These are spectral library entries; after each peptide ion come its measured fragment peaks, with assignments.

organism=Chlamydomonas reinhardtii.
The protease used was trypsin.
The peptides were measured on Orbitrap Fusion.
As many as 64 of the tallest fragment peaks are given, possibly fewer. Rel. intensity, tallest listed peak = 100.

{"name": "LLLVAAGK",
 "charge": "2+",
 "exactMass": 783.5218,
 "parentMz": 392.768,
 "peaks": [[56.0501, 1.75], [57.0705, 1.77], [58.0658, 1.41], [59.0497, 1.50], [59.0610, 14.73], [60.0450, 1.43], [67.9326, 1.75], [70.0656, 1.77], [71.0496, 1.43], [71.0860, 3.85], [72.0813, 9.48, "imm V"], [74.0605, 22.63], [75.0558, 33.89], [76.0399, 16.14], [76.0761, 3.68], [83.0497, 1.32], [84.0811, 2.96, "imm K-17"], [85.0764, 4.93], [86.0968, 100.00, "imm L/I"], [87.0555, 8.37], [87.0921, 1.56], [95.0492, 1.37], [95.0859, 1.38], [97.0650, 14.33], [99.0444, 6.91], [99.0806, 1.64], [101.0598, 11.29], [109.0649, 4.93], [111.0805, 3.99], [113.0598, 4.24], [115.0754, 13.51], [121.1013, 3.06], [123.0801, 10.54], [125.0594, 1.75], [129.1023, 5.73, "y1-18"], [131.0696, 1.70], [137.0964, 1.43], [139.0751, 3.37], [141.0906, 5.09], [147.1126, 3.78, "y1"], [149.0231, 17.81], [153.0904, 3.38], [157.0855, 1.45], [165.0910, 1.60], [167.0338, 3.59], [169.0854, 16.16], [175.1187, 3.51], [185.1639, 6.48, "int LV-28"], [186.1232, 1.79, "y2-18"], [199.1799, 45.29, "a2"], [200.1389, 4.07], [204.1334, 11.50, "y2"], [213.1116, 3.52], [213.1595, 6.26, "int LV"], [227.1746, 21.39, "b2"], [275.1706, 15.88, "y3"], [284.1976, 6.41, "int LVA"], [323.0180, 9.84], [346.2079, 20.46, "y4"], [355.2327, 1.71, "int LVAA"], [445.2761, 14.42, "y5"], [458.3104, 1.46], [558.3595, 22.77, "y6"], [671.4401, 3.66, "y7"]]}
ID confidence: 99%

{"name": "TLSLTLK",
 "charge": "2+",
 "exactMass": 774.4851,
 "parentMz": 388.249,
 "peaks": [[111.0441, 13.96], [129.0546, 25.42], [129.1022, 7.02, "y1-18"], [130.0862, 6.26, "y1-17"], [143.1178, 5.62], [147.0652, 14.21], [147.1128, 12.65, "y1"], [150.7817, 2.91], [150.7844, 2.99], [169.1335, 3.35], [173.1285, 6.79, "int LS-28"], [187.1440, 100.00, "a2"], [201.1232, 7.19, "int LS"], [206.5697, 1.85], [209.1491, 1.82], [209.5114, 1.63], [210.4111, 1.73], [214.6762, 1.81], [215.1388, 7.86, "b2"], [223.1113, 1.89], [225.2410, 1.58], [231.0102, 1.67], [236.8981, 1.79], [242.1858, 2.68, "y2-18"], [246.2516, 1.69], [258.1447, 2.08], [260.1966, 11.33, "y2"], [261.3439, 1.72], [262.1288, 1.90], [272.7039, 1.75], [284.1604, 11.53, "b3-18"], [285.0089, 3.01], [302.1707, 13.85, "b3"], [336.7935, 1.95], [352.1450, 1.81], [355.0693, 8.03], [361.2436, 12.46, "y3"], [367.8812, 1.87], [369.2495, 2.89], [397.0781, 1.83], [397.2440, 7.26, "b4-18"], [415.2549, 3.24, "b4"], [426.4256, 1.89], [434.4953, 2.06], [438.1876, 1.90], [446.8177, 2.05], [474.3287, 3.02, "y4"], [478.4033, 1.76], [479.4165, 1.82], [495.5715, 2.11], [524.9805, 1.78], [533.3481, 3.93], [543.3488, 3.94, "y5-18"], [554.6208, 1.82], [561.3600, 56.45, "y5"], [592.7830, 2.53], [632.4608, 1.81], [657.4285, 2.02], [674.4454, 6.95, "y6"], [686.9136, 2.20], [688.8472, 1.99], [710.6027, 2.23], [732.1333, 1.84], [751.0622, 2.09]]}
ID confidence: 99%